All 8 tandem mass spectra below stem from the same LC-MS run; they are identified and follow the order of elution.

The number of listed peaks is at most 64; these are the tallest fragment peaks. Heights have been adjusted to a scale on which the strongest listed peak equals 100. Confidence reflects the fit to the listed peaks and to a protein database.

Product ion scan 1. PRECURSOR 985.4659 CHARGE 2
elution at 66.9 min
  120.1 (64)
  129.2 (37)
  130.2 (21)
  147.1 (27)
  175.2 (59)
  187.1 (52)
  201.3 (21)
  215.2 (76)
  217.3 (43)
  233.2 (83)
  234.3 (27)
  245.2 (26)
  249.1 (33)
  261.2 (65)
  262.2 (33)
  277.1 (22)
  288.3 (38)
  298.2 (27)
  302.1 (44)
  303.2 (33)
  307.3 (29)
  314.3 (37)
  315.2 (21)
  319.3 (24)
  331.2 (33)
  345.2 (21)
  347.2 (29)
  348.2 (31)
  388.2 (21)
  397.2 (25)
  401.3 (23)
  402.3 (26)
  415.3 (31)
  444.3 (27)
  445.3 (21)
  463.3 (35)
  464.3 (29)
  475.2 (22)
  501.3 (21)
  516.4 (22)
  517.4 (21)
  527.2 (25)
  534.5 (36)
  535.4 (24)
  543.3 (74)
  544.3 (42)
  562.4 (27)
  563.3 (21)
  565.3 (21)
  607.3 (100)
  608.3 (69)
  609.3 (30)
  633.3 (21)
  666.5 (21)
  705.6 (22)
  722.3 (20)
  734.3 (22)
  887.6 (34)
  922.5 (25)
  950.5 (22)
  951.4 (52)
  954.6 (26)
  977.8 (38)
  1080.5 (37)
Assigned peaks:
- 147.1: y1
- 607.3: y5
- 722.3: y6
- 261.2: b2
- 348.2: b3
- 463.3: b4
- 562.4: b5
- 129.2: y1-H2O
- 245.2: y2-NH3
- 233.2: a2
- 633.3: a6
Proposed sequence: FLSDVVC[+57.0215]ADLKDPTM[+15.9949]DK [secure]

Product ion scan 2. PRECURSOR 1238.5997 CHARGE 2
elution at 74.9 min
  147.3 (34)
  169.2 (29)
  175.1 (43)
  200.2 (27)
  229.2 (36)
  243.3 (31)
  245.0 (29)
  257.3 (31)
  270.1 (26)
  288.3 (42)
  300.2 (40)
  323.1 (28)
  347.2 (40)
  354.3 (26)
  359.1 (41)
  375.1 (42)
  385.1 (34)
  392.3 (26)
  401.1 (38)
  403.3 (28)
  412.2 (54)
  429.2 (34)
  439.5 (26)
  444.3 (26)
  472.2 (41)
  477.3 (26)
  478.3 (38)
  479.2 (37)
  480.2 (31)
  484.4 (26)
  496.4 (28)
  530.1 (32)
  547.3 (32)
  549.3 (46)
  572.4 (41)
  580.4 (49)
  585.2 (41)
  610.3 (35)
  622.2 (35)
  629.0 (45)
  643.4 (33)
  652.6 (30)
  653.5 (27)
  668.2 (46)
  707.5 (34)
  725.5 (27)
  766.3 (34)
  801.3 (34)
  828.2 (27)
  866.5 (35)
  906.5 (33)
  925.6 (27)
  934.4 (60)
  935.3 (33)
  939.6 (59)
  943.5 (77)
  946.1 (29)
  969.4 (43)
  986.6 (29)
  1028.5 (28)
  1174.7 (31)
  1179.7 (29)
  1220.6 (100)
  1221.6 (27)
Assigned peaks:
- 412.2: y4
- 549.3: y5
- 943.5: y9
- 1179.7: y11
- 986.6: y17(2+)
- 245.0: b2
- 668.2: b5
- 934.4: b7
- 477.3: a4
- 935.3: b7+i
Proposed sequence: DEFIYHEMMTHVPLLAHGHAK [probable]

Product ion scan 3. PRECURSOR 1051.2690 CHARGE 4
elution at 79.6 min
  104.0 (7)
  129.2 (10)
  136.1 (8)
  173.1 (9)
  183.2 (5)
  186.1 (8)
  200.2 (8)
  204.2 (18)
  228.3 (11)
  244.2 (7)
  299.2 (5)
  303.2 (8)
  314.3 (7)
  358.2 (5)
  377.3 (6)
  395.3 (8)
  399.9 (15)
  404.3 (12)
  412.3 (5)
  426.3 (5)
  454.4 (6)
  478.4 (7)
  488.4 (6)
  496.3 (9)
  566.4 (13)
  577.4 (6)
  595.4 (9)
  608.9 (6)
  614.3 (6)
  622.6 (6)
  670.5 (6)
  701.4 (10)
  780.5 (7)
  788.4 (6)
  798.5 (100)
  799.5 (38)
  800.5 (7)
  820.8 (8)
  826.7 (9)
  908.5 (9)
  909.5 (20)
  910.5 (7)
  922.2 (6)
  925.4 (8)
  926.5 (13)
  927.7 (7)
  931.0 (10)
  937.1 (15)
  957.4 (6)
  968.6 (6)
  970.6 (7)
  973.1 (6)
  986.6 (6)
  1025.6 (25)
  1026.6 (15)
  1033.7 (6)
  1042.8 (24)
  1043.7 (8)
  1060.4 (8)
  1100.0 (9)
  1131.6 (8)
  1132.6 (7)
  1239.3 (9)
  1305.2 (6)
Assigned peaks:
- 204.2: y2
- 303.2: y3
- 404.3: y4
- 701.4: y7
- 798.5: y8
- 399.9: y8(2+)
- 926.5: y9
- 1025.6: y10
- 412.3: b4
- 1060.4: b10
- 1131.6: b11
- 566.4: b11(2+)
- 922.2: b17(2+)
- 1100.0: b20(2+)
- 1239.3: b22(2+)
- 826.7: b22(3+)
- 937.1: b25(3+)
- 129.2: y1-H2O
- 186.1: y2-H2O
- 780.5: y8-H2O
- 908.5: y9-H2O
- 909.5: y9-NH3
- 595.4: b6-NH3
- 104.0: imm M
- 136.1: imm Y
- 799.5: y8+i
- 910.5: y9-NH3+i
- 927.7: y9+i
- 1026.6: y10+i
Proposed sequence: KPADAENYGNAIYIANHQNNYDMVTAANIVQPPTVTVGK [probable]

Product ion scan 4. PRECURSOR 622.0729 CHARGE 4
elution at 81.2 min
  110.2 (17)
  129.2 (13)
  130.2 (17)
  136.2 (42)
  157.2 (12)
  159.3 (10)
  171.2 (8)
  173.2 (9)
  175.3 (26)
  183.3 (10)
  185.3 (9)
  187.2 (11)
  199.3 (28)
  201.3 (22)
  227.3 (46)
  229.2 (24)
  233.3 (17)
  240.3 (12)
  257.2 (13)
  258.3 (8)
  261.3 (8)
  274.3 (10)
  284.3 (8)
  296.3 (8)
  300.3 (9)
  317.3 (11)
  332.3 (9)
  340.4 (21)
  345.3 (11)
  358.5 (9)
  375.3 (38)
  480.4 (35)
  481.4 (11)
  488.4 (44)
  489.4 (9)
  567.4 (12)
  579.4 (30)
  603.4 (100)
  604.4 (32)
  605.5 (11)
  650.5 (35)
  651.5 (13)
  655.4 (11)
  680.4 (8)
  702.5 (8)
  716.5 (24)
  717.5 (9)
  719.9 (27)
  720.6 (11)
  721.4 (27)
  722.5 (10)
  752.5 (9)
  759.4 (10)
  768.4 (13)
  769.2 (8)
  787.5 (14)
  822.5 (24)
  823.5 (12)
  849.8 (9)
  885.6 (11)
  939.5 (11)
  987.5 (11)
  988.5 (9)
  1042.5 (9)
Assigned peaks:
- 175.3: y1
- 274.3: y2
- 375.3: y3
- 488.4: y4
- 603.4: y5
- 716.5: y6
- 787.5: y7
- 187.2: b3(2+)
- 759.4: b6
- 655.4: b11(2+)
- 719.9: b12(2+)
- 480.4: b12(3+)
- 768.4: b13(2+)
- 885.6: b15(2+)
- 257.2: y2-NH3
- 345.3: a3
- 110.2: imm H
- 136.2: imm Y
- 159.3: imm W
- 489.4: y4+i
- 604.4: y5+i
- 717.5: y6+i
Proposed sequence: EKDLSWITQHAEPYAIDITVR [secure]

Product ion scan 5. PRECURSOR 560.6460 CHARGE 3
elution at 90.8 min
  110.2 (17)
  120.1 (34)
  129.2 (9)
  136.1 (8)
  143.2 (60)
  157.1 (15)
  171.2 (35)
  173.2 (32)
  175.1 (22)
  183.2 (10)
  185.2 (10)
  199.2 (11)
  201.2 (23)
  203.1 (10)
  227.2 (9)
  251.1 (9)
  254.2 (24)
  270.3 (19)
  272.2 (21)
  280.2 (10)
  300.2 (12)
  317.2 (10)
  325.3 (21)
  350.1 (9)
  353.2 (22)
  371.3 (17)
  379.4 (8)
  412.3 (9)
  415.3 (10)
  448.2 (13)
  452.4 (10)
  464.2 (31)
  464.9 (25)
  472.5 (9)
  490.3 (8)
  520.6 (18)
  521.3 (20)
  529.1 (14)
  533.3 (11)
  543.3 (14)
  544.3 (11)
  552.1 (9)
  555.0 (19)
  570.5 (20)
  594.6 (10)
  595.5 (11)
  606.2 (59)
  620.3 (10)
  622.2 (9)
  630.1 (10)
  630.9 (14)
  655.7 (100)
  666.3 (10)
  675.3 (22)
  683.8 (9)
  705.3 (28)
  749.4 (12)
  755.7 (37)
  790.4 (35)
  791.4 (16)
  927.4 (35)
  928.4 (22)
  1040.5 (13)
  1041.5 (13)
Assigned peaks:
- 175.1: y1
- 317.2: y3
- 448.2: y4
- 675.3: y6
- 790.4: y7
- 927.4: y8
- 464.2: y8(2+)
- 1040.5: y9
- 570.5: y10(2+)
- 606.2: y11(2+)
- 655.7: y12(2+)
- 755.7: y14(2+)
- 171.2: b2
- 272.2: b3
- 371.3: b4
- 157.1: y1-H2O
- 300.2: y3-NH3
- 254.2: b3-H2O
- 353.2: b4-H2O
- 143.2: a2
- 555.0: p-H2O(3+)
- 791.4: y7+i
- 928.4: y8+i
Proposed sequence: GLTVVAVLHDINMAAR [secure]

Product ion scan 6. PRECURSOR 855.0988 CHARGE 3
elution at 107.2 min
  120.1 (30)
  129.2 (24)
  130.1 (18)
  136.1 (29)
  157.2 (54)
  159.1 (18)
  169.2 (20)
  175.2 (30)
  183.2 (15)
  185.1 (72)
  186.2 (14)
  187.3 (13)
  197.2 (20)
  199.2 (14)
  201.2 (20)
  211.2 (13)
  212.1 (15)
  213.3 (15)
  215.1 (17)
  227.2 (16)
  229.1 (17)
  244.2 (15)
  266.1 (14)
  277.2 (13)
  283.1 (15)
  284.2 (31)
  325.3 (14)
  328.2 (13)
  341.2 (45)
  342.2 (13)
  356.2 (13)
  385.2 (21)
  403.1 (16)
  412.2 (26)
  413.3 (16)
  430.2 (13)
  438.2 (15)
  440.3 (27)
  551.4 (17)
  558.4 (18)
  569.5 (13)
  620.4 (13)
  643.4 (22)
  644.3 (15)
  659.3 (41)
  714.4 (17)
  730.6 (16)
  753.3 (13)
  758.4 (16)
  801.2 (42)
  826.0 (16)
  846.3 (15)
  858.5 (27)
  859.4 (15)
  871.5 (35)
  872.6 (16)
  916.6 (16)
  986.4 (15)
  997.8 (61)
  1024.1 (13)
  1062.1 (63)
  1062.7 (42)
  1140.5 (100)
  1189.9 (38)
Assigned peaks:
- 175.2: y1
- 659.3: y6
- 758.4: y7
- 871.5: y8
- 801.2: y14(2+)
- 858.5: y15(2+)
- 997.8: y17(2+)
- 1062.1: y18(2+)
- 1140.5: y20(2+)
- 1189.9: y21(2+)
- 826.0: y22(3+)
- 185.1: b2
- 284.2: b3
- 341.2: b4
- 440.3: b5
- 846.3: b15(2+)
- 266.1: b3-H2O
- 714.4: b7-H2O
- 412.2: a5
- 157.2: a2 or y1-H2O
- 551.4: y10(2+) or b6-H2O
- 136.1: imm Y
- 872.6: y8+i
Proposed sequence: SPVGVEYDDTERLDDLVSAVNIR picked at isotope +1 [probable]

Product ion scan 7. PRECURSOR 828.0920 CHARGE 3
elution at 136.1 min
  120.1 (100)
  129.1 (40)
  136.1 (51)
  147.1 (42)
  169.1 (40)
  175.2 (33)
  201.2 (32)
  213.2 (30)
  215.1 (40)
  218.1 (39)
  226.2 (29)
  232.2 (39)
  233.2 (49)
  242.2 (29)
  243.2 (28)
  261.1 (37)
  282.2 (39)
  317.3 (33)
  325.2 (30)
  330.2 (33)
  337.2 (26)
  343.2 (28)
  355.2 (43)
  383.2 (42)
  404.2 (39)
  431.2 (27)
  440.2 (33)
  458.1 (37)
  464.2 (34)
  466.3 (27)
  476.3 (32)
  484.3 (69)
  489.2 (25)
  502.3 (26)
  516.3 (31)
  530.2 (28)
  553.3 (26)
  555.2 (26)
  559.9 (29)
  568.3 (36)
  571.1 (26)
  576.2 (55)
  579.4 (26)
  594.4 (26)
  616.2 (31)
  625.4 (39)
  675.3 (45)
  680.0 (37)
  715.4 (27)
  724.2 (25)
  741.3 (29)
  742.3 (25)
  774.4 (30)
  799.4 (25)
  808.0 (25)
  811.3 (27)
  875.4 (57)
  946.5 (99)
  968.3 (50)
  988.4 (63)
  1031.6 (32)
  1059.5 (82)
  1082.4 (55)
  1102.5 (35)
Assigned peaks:
- 147.1: y1
- 218.1: y2
- 317.3: y3
- 464.2: y4
- 579.4: y5
- 968.3: y8
- 1082.4: y9
- 343.2: b3
- 458.1: b4
- 799.4: b8
- 946.5: b9
- 1059.5: b10
- 530.2: b10(2+)
- 129.1: y1-H2O
- 120.1: imm F
Proposed sequence: TKIDGNVAFILEVNC[+57.0215]QTDFVAK [secure]

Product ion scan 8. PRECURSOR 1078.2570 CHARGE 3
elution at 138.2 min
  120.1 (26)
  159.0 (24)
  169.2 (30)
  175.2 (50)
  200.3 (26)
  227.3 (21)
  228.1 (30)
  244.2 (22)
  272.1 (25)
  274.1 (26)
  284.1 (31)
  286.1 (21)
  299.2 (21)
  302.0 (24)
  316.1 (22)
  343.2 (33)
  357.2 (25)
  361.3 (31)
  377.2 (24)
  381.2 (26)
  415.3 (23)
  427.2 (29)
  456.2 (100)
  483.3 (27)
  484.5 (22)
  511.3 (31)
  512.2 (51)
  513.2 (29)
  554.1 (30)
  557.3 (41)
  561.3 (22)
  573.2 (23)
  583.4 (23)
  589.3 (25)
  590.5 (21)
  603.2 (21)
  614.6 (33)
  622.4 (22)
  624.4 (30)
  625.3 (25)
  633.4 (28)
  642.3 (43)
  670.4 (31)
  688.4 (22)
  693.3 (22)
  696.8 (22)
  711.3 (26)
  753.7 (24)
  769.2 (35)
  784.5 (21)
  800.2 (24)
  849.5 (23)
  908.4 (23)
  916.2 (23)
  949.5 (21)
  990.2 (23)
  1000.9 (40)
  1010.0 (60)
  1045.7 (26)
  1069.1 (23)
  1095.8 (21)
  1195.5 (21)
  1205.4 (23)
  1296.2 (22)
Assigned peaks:
- 175.2: y1
- 456.2: y4
- 557.3: y5
- 670.4: y6
- 908.4: y8
- 1195.5: y11
- 1010.0: y20(2+)
- 1045.7: y21(2+)
- 1296.2: y26(2+)
- 302.0: b3
- 415.3: b4
- 642.3: b6
- 244.2: y2-H2O
- 284.1: b3-H2O
- 511.3: b5-H2O
- 624.4: b6-H2O
- 274.1: a3
- 512.2: y9(2+) or b5-NH3
- 120.1: imm F
Proposed sequence: STLLNLIAGFLAPASGTLLIAGDDHTLTPPSR [probable]

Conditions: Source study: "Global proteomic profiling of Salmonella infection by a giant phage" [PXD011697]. The sample comes from Salmonella phage SPN3US. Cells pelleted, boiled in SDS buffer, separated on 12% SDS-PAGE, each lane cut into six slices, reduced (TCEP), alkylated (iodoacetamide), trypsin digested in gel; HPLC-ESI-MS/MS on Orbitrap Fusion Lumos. Recorded for this sample: material: cells; medium: M9CA medium with glucose. The peptides come from proteins digested with trypsin. MS/MS acquired on Orbitrap Fusion Lumos. Low-resolution MS/MS; allow 0.5 m/z on fragment masses.